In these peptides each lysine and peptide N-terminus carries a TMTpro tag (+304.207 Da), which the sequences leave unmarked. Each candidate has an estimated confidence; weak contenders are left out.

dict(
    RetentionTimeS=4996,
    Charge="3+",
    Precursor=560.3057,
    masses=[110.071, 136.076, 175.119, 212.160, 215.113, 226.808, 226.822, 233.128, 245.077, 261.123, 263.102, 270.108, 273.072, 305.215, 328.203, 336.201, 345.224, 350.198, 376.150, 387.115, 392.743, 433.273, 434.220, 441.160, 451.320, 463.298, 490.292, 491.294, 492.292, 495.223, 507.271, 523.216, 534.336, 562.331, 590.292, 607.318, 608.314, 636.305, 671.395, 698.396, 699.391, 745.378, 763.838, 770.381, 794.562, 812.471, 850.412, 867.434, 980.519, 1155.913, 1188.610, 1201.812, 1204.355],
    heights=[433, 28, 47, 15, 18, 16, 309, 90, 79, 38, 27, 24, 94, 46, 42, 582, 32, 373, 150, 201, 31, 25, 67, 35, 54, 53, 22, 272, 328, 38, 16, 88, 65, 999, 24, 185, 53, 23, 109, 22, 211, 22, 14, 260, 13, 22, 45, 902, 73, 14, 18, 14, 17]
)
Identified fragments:
ion	m/z
y1+	175.12
y3+	345.22
y4+	492.29
y5+	607.32
y6+	770.38
y7+	867.43
y7++	434.22
y8+	980.52
y10+	1188.61
b1+	491.29
b2+	562.33
b3+	699.39
b3++	350.20
b4+	812.47
y2-NH3+	215.11
y5-NH3+	590.29
y7-NH3+	850.41
a1+	463.30
a2+	534.34
a3+	671.40
int(PY-CO)	233.13
int(PY)	261.12
int(DF)	263.10
int(PYD)	376.15
int(PYDF)	523.22
int(PYDFL)	636.31
imm H	110.07
imm Y	136.08
whole tag	305.22
Call: WAHLPYDFLGR - 99%
Elemental formula: C75[13C]7H116N18[15N]2O18 | Calculated mass: 1677.8952 Da | Cleavages seen: 9 of 10 | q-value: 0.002 | Observed mass: 1677.895 Da | Stretches of unproven order: L9-G10

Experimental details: The proteins underwent trypsin digestion. Data acquired on Orbitrap Fusion Lumos.